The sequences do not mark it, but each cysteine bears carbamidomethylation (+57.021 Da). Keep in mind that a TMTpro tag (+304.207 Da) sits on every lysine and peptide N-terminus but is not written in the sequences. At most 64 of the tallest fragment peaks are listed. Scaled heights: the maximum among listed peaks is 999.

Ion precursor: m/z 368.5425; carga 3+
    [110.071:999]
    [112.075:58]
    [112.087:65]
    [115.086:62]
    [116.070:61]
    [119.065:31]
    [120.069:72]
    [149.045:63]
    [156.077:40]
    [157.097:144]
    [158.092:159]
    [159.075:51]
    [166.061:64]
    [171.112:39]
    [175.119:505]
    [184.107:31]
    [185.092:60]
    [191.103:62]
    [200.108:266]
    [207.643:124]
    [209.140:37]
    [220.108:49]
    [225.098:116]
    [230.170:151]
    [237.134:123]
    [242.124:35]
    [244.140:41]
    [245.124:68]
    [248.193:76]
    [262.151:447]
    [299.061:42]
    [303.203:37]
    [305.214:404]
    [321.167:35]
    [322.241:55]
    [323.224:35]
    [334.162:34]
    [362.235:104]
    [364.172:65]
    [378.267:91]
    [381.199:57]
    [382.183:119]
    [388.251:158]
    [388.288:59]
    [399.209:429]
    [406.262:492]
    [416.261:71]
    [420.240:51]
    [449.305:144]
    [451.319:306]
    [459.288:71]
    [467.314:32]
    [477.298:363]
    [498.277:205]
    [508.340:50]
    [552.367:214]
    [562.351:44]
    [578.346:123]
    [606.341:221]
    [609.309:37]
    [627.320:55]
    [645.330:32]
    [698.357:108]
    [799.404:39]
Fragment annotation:
  110.071 imm(H)
  175.119 y1
  406.262 b1
  262.151 y2
  399.209 y3
  305.214 tag ion
  477.298 b2
  200.108 y3²⁺
  606.341 b3
  498.277 y4
  158.092 y1-NH3
  449.305 a2
  237.134 VH internal
  578.346 a3
  382.183 y3-NH3
  225.098 HS internal
  698.357 y6
  378.267 a1
  459.288 b2-H2O
  245.124 y2-NH3
  112.087 imm(R-NH3)
  191.103 y3-H2O²⁺
  381.199 y3-H2O
  627.320 y5
  244.140 y2-H2O
  209.140 VH-CO internal
  609.309 y5-H2O
Putative peptide: TAEVHSR
ID confidence: 99%
Modified residues: only the fixed ones | Elemental formula: C40[13C]7H79N13[15N]2O15 | Theoretical neutral mass: 1102.6056 Da | Matched intensity: 68% | Backbone bonds with an ion: 6 of 6 | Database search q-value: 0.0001 | Protein match: Calcium homeostasis modulator protein 2 (Calhm2, Q8VEC4) | Taxon: Mus musculus | Neutral mass: 1102.606 Da

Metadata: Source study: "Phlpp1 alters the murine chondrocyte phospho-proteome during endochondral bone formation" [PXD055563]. The sample material stems from Mus musculus. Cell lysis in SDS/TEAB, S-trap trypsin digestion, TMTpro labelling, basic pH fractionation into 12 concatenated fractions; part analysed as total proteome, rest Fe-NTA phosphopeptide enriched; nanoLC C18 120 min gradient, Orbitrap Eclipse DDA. Conditions of this sample: material: chondrocytes; extract: total protein (unenriched); fraction: 04. The peptides result from digestion with trypsin.